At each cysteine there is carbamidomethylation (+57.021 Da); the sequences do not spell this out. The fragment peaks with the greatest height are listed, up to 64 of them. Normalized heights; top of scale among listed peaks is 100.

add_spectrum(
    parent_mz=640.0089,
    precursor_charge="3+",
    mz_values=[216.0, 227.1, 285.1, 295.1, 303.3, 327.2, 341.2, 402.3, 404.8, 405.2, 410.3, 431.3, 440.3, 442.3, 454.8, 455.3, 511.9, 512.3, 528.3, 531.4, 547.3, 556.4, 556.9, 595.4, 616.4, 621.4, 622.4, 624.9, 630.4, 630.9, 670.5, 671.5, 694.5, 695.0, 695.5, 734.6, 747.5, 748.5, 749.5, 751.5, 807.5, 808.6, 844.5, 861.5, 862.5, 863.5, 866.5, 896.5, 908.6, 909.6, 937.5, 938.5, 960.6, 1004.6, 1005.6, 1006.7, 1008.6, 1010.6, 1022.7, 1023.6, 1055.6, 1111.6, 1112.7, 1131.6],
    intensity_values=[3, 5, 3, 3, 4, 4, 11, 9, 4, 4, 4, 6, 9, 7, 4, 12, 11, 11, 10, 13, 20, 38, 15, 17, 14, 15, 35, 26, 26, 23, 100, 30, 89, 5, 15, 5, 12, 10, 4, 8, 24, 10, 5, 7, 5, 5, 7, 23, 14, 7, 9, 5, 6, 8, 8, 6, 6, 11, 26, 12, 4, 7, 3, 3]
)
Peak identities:
y2+ +KR	303.3
y3+ +V	402.3
y4+ +E	531.4
y5+ +Y	694.5
y6+ +I	807.5
y7+ +T	908.6
y7++	454.8
y8+ +N	1022.7
y8++	511.9
y10++ +PE	624.9
b4+	455.3
b6+ +TN	670.5
b8+ +PE	896.5
b9+ +N	1010.6
b10+ +T	1111.6
y8-H2O+	1004.6
b10-H2O++	547.3
b15-H2O++	863.5
b5+ or b10++	556.4
b6+ iso1	671.5
y7+ iso1	909.6
y8+ iso1	1023.6
b10+ iso1	1112.7
What it could be:
* RQAVTNPENTIYEVKR - 0.99
Modified residues: none
Elemental formula: C82H136N26O27
Theoretical neutral mass: 1917.0068 Da
Mass error: -1.0 ppm
Intensity explained: 57%
Bond coverage: 9 of 15
Protein match: Chaperone protein DnaK (dnaK, A0A1E7YMD0)
Position in protein: 56-71
Organism: Acidithiobacillus caldus
Precursor neutral mass: 1917.005 Da

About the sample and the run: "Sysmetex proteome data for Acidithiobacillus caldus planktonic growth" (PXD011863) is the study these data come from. The specimen is from Acidithiobacillus caldus. Experimental condition: material: planktonic cells. Digestion: trypsin. Data were collected on LTQ Orbitrap Elite. Fragment m/z values are accurate only to about 0.5.